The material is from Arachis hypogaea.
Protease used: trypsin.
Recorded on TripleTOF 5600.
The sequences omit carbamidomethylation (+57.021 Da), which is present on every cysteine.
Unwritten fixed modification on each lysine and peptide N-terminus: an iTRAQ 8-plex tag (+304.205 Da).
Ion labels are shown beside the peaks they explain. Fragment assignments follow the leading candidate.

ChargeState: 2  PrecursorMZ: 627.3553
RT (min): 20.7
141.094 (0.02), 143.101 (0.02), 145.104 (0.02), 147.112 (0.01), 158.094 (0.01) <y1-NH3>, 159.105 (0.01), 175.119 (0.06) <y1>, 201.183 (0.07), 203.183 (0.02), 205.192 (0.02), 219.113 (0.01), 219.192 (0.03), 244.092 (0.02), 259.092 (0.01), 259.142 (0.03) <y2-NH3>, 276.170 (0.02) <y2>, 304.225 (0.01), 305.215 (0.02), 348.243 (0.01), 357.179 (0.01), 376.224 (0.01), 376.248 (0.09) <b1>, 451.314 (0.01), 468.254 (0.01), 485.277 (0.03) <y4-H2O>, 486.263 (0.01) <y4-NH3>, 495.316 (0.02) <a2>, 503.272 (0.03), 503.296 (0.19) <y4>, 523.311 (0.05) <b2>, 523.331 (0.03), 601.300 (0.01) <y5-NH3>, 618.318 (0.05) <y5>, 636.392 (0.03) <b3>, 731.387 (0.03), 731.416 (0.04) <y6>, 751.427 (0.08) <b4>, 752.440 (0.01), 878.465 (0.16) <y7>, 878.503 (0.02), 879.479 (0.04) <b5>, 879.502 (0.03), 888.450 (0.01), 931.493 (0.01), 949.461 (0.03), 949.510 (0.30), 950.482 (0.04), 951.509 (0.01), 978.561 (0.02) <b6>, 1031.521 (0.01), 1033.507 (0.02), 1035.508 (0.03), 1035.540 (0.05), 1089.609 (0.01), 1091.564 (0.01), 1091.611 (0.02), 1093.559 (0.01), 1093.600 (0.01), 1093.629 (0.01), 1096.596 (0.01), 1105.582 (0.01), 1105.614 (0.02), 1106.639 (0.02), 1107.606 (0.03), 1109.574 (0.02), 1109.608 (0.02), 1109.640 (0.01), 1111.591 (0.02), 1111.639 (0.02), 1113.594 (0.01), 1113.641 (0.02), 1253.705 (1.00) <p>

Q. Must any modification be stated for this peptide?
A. Modifications to report: none.

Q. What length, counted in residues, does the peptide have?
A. 8 residues in total.

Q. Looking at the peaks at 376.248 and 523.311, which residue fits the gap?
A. The step is 147.063; phenylalanine (F) has residue mass 147.068 and matches it.

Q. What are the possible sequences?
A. AFIDQVTR
ID confidence: 0.99

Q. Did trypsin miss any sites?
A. Count: 0.

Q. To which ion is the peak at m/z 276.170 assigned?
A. Ion: y2. m/z: 276.170. Corresponds to the last 2 residues (TR), charge 1+.

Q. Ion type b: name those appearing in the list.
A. b1, b2, b3, b4, b5 and b6.

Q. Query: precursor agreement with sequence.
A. Theoretical m/z 627.3614; mass error -9.7 ppm.